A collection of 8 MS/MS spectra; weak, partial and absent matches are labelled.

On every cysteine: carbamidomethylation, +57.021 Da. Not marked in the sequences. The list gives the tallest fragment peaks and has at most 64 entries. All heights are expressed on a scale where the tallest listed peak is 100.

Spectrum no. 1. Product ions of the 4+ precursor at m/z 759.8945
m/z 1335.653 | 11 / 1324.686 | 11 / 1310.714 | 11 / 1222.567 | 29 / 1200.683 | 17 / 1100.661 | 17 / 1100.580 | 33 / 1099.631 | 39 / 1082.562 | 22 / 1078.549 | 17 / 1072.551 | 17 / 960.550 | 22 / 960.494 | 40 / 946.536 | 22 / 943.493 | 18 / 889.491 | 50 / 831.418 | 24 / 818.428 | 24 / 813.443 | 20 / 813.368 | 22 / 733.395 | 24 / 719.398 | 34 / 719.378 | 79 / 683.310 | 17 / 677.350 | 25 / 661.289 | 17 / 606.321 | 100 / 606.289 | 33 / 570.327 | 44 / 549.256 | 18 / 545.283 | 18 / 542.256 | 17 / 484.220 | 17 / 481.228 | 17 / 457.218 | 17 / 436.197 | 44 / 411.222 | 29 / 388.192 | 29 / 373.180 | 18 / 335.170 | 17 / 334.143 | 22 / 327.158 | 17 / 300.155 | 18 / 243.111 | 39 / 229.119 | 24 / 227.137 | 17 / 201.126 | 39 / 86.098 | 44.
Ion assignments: y3+ 436.20 | y6+ 719.38 | y8+ 889.49 | y10+ 1099.63 | y11+ 1200.68 | b2+ 243.11 | b5+ 570.33 | b6+ 733.40 | y12-H2O+ 1310.71 | b8-NH3+ 943.49 | imm. L/I 86.10
ID: NQTLLYNLFDISQSAQTPIAVIGLTCR - good
Explained intensity: 32%; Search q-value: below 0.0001; Taxon: Homo sapiens

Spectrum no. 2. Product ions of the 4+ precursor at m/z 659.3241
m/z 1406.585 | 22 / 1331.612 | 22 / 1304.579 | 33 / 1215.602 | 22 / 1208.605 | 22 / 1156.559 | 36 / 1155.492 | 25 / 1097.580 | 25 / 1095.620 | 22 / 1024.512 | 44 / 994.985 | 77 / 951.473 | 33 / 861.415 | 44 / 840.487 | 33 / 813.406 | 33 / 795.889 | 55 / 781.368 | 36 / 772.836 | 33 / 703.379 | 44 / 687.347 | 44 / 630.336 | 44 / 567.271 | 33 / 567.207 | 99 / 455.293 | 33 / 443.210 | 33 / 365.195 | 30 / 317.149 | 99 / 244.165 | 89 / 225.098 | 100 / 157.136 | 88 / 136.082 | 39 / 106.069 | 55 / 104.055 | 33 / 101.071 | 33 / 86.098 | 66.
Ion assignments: y2+ 244.17 | y8+ 1024.51 | y13++ 795.89 | y14++ 861.42 | y17++ 994.99 | b7+ 703.38 | b11-H2O+ 1097.58 | a2+ 157.14 | internal LNH 365.20 | imm. L/I 86.10 | imm. Q 101.07 | imm. M 104.06
ID: AIANLYGPLMALNHMVQQDYFPK - good
Explained intensity: 40%; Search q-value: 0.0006; Taxon: Homo sapiens

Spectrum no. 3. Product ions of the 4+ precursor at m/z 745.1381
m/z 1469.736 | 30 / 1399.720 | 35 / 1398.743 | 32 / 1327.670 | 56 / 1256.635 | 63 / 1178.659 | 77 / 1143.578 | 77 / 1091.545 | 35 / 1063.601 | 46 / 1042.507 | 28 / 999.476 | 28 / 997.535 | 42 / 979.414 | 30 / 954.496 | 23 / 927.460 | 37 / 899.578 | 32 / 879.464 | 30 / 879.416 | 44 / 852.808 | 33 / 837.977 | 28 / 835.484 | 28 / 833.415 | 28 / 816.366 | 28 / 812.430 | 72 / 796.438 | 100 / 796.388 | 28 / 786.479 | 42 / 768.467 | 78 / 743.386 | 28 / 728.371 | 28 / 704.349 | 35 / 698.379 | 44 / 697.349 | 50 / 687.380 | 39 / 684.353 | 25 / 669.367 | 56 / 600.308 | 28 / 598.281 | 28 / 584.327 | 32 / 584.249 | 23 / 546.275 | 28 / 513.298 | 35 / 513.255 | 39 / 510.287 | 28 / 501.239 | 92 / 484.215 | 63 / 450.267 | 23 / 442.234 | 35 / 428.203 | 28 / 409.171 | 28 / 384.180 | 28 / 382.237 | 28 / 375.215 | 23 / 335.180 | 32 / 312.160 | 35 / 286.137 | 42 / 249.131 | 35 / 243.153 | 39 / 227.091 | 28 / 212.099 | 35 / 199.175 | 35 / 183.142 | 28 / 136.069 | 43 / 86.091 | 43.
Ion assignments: y4+ 546.28 | y7+ 879.46 | y8+ 1042.51 | y9+ 1143.58 | y10+ 1256.64 | y11+ 1327.67 | y12+ 1398.74 | y13+ 1469.74 | y20++ 1091.55 | b4+ 501.24 | b5+ 598.28 | b6+ 697.35 | b7+ 796.44 | b10+ 1063.60 | y8-NH3++ 513.26 | y15-H2O++ 812.43 | b4-NH3+ 484.22 | a6+ 669.37
ID: TRENPVVPIGCLATAAALTYGLYSFHR - good
Explained intensity: 37%; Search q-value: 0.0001; Taxon: Homo sapiens

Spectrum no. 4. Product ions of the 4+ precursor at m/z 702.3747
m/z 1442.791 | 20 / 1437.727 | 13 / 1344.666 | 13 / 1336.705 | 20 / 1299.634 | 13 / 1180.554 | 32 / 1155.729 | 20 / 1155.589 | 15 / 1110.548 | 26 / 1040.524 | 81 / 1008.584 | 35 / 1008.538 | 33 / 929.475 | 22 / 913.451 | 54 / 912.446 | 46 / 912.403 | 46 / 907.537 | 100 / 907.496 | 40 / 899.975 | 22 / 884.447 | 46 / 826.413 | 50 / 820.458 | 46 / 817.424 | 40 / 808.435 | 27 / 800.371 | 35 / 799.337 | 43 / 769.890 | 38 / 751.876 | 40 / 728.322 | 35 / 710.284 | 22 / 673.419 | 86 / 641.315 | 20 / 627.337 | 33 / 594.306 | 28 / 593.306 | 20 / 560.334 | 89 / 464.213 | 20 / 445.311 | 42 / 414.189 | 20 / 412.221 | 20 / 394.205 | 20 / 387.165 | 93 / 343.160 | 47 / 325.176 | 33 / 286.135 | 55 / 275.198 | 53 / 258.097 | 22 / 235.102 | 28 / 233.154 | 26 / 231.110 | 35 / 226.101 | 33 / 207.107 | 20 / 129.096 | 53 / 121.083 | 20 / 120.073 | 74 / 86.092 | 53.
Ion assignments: y4+ 445.31 | y5+ 560.33 | y6+ 673.42 | y8+ 907.54 | y9+ 1008.58 | y13+ 1442.79 | b3+ 387.17 | b6+ 728.32 | b7+ 799.34 | b8+ 912.45 | b9+ 1040.52 | b14++ 769.89 | b16++ 899.98 | b15-H2O++ 817.42 | a2+ 231.11 | internal PQVS 412.22 | b8+ isotope 913.45
ID: (-17.03)-QFQFGHALKPQVSSIFTSFLDGLKK - firm
Explained intensity: 42%; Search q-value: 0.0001; Taxon: Homo sapiens

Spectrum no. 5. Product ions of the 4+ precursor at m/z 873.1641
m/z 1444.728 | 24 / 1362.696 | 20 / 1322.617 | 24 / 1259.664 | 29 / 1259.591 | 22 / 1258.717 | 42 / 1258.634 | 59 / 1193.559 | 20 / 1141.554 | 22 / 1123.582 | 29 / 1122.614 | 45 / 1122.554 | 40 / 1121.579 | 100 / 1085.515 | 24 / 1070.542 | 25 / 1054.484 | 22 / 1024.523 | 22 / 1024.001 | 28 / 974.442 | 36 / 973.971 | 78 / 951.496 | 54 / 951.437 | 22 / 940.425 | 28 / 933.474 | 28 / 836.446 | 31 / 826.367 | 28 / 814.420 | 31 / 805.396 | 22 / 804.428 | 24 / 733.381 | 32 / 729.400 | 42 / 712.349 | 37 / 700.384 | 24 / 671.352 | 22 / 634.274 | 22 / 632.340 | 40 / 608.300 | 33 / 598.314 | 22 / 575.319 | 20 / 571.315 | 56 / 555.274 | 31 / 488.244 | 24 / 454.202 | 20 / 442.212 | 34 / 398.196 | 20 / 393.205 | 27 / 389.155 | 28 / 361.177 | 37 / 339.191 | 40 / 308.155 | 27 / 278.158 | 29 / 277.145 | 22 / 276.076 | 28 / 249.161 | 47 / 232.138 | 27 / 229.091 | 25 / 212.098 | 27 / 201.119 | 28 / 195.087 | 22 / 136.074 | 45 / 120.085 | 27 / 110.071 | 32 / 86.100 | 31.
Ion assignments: y2+ 232.14 | y3+ 361.18 | y5+ 575.32 | y6+ 632.34 | y7+ 733.38 | y8+ 804.43 | y9+ 951.50 | y11+ 1121.58 | y12+ 1258.63 | y14+ 1444.73 | y16++ 836.45 | y18++ 973.97 | b4+ 488.24 | b6+ 729.40 | y6-NH3++ 308.16 | y9-H2O+ 933.47 | y22-NH3++ 1193.56 | a2+ 249.16 | internal PLQTD 555.27 | imm. H 110.07 | imm. Y 136.07
ID: YLNPLQTDAAENNVCDINSVHGLFATGTIEGR - good
Explained intensity: 41%; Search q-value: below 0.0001; Taxon: Homo sapiens

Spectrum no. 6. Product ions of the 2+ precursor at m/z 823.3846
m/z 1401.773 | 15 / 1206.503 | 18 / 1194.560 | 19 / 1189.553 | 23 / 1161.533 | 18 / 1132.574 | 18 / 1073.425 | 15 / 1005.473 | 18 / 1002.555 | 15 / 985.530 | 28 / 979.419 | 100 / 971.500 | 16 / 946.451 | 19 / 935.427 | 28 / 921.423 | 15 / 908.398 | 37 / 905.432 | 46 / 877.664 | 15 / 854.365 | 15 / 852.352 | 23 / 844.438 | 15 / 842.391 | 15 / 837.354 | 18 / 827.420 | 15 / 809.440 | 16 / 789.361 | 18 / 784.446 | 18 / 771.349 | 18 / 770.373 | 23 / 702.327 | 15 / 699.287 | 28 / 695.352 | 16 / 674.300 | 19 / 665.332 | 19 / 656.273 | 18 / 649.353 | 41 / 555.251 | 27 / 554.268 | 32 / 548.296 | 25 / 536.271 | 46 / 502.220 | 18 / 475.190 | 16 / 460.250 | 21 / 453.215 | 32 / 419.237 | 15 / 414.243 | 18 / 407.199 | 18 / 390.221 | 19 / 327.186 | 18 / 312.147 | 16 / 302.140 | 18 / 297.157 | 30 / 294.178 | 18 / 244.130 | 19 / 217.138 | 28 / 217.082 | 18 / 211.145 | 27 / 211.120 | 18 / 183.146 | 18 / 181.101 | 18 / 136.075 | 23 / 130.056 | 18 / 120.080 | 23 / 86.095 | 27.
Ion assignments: y3+ 419.24 | y4+ 548.30 | y6+ 837.35 | y7+ 908.40 | y8+ 979.42 | b8+ 809.44 | y12-H2O++ 702.33 | b5-H2O+ 536.27 | b6-H2O+ 649.35 | imm. L/I 86.10
ID: (-17.03)-QLLDTIAACEEMLR - good
Explained intensity: 24%; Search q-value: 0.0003; Taxon: Homo sapiens

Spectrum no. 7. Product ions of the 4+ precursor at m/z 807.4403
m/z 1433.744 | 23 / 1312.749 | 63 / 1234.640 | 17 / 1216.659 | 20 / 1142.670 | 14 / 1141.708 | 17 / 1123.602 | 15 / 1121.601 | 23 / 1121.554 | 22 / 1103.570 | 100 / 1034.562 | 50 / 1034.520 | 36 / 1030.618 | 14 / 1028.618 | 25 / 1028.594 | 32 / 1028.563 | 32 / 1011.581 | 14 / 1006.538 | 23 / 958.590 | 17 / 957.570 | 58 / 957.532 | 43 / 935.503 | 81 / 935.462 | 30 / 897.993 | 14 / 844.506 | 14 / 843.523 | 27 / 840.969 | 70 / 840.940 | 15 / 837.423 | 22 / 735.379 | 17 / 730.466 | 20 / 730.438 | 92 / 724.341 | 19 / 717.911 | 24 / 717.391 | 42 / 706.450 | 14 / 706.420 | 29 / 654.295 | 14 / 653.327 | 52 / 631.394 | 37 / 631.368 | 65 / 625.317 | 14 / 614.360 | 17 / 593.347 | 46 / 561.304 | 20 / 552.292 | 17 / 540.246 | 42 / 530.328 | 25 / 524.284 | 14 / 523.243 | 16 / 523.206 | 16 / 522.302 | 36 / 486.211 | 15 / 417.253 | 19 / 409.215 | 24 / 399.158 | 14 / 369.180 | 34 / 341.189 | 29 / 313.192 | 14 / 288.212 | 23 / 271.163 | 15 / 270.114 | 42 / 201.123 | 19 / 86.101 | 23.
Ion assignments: y3+ 417.25 | y4+ 530.33 | y5+ 631.37 | y6+ 730.44 | y7+ 843.52 | y8+ 957.57 | y9+ 1028.62 | y10+ 1141.71 | y12+ 1312.75 | y16++ 840.97 | b2+ 201.12 | b4+ 409.22 | b5+ 522.30 | b6+ 593.35 | b7+ 706.42 | b9+ 935.50 | b10+ 1034.56 | b11+ 1121.60 | b11++ 561.30 | b14++ 717.39 | y5-NH3+ 614.36 | y9-NH3+ 1011.58 | b11-H2O+ 1103.57 | b11-H2O++ 552.29 | b12-H2O+ 1216.66 | internal PGDV 369.18
ID: SLAHLALNDVSLQALPGDVGNLANLVTLELR - firm
Explained intensity: 55%; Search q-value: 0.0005; Taxon: Homo sapiens

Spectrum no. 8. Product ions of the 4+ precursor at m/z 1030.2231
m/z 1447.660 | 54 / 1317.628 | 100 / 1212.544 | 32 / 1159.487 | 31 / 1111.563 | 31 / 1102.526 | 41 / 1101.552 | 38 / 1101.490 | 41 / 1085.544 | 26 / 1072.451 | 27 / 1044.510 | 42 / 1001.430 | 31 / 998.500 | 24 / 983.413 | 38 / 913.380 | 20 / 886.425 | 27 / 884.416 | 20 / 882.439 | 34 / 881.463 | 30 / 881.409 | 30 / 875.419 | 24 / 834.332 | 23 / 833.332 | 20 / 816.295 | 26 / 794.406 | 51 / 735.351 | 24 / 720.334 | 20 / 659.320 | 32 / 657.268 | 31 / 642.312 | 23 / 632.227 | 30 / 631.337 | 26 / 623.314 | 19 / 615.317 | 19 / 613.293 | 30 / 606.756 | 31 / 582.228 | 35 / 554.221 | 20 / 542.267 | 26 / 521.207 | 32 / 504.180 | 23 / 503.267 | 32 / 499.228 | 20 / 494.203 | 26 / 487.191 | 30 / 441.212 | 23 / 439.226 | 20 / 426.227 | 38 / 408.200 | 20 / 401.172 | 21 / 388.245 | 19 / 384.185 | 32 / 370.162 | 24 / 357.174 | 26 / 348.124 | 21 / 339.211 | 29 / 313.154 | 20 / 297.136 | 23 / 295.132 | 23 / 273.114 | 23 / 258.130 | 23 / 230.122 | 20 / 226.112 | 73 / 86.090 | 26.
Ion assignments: y5+ 631.34 | y6+ 794.41 | y8+ 1044.51 | y12+ 1447.66 | b5+ 504.18 | b9+ 833.33 | b11+ 1001.43 | b12+ 1072.45 | b13+ 1159.49 | y9-H2O++ 542.27 | y10-NH3+ 1212.54 | y19-H2O++ 1101.49 | b9-NH3+ 816.30 | b11-H2O+ 983.41 | internal SPQ 313.15 | internal PQLSSE 642.31
ID: AGSCQQGSGPAASAATASPQLSSEIENLMSQGYSYQDIQK - tentative

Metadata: Sampled organism(s): Homo sapiens. Tryptic digest of 4 µg cell lysate injected directly onto a 2 m, 100 µm i.d. monolithic silica C18 capillary column; 8 h gradient at 500 nL/min; TripleTOF 5600. The peptides result from digestion with trypsin. Measured on TripleTOF 5600.